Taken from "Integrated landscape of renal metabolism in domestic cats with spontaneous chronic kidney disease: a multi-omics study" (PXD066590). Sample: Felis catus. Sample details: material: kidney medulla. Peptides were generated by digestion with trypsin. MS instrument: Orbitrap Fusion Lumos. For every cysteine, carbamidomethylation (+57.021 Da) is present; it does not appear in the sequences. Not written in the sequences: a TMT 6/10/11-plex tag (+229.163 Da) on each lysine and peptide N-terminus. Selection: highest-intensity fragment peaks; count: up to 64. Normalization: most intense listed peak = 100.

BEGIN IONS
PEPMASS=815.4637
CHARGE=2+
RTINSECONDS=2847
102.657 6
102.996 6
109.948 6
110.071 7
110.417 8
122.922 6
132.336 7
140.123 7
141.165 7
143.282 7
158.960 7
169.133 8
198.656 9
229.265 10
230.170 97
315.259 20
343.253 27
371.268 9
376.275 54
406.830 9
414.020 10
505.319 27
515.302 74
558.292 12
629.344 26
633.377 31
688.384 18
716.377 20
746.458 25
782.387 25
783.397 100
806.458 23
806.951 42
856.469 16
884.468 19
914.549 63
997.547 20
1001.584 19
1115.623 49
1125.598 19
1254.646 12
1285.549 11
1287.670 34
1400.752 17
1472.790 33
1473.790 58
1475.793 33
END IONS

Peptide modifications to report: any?
No reportable modification.

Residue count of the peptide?
Peptide length = 11 residues.

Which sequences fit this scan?
LGDNSPALQEK
Posterior probability: 99%

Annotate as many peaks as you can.
tag ion 230.17; b3 515.30; y6 914.55; y1 376.28; y8 1115.62; p-NH3++ 806.95; y10 1287.67; y3 633.38; y2 505.32; b1 343.25; b4 629.34; y4 746.46; p-H2O++ 806.46; b8 997.55; a1 315.26; b5 716.38; b9 1125.60; y7 1001.58; b7 884.47; a5 688.38; a7 856.47; b10 1254.65